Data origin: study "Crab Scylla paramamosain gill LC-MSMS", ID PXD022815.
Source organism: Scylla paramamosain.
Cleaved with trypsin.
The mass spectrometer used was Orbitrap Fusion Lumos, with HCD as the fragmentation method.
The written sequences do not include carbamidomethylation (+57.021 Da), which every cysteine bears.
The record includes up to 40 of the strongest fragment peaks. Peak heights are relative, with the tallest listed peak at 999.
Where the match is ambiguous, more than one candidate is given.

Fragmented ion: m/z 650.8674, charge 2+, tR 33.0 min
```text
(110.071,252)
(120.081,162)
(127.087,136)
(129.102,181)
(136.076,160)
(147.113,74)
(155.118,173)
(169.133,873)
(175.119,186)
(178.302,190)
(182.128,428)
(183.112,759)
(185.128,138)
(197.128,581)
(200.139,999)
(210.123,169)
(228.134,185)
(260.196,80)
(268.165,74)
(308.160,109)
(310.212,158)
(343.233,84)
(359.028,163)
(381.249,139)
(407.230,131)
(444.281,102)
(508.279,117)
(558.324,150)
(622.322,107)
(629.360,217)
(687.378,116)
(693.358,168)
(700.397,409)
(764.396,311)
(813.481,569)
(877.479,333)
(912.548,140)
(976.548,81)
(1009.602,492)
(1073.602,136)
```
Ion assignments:
147.113	y1
260.196	y2
407.230	y3
508.279	y4
622.322	y5
693.358	y6
764.396	y7
877.479	y8
976.548	y9
1073.602	y10
228.134	b2
129.102	y1-H2O
343.233	y3-CH4SO
444.281	y4-CH4SO
558.324	y5-CH4SO
629.360	y6-CH4SO
700.397	y7-CH4SO
813.481	y8-CH4SO
912.548	y9-CH4SO
1009.602	y10-CH4SO
210.123	b2-H2O
308.160	b3-NH3
200.139	a2
310.212	int. PVI
381.249	int. PVIA
Candidate sequences:
  QVPVIAANTM(+15.99)LK - 99%
Molecular formula: C57H101N15O17S | Precursor error: -1.4 ppm | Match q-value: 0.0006 | Source protein: Proteasome subunit beta (O3P69_013963, A0AAW0STV1) | Taxon: Scylla paramamosain | Observed mass: 1299.720 Da